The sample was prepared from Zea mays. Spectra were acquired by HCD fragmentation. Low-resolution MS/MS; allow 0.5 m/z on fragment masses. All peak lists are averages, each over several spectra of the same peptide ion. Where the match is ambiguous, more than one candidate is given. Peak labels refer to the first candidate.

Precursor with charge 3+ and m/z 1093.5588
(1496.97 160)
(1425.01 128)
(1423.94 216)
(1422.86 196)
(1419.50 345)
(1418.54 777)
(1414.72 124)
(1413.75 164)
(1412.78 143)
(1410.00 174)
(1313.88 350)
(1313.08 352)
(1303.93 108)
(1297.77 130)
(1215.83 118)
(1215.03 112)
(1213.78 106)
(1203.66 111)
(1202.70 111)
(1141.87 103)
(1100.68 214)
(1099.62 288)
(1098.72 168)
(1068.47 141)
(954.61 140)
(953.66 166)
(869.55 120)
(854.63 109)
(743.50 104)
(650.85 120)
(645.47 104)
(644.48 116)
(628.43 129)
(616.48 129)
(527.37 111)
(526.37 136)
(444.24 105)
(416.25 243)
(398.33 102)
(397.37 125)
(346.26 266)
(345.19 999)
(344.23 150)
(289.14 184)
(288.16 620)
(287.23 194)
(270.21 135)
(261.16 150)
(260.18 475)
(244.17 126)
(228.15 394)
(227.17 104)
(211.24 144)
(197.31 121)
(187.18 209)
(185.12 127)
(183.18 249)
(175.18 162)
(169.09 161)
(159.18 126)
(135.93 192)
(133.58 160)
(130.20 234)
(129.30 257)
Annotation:
Imm-W	159.18
y2	260.18
b2-H2O	270.21
b2	288.16
b3	345.19
y3	397.37
a4	416.25
b4	444.24
y4	526.37
y16 3+	628.43
y7	869.55
y9	1099.62
y9 M+1	1100.68
y19 2+	1141.87
y20 2+	1215.03
b11	1297.77
y22 2+	1313.08
y24 2+	1418.54
y12	1422.86
y12 M+1	1423.94
ID: TWGVPIPVFYHVDSQ(+0.98)EPLITEETIEHIK
Certainty: 0.90
Modifications: deamidation on Q15 | Molecular formula: C153H228N34O46 | Theoretical neutral mass: 3277.6547 Da | Matched intensity: 44%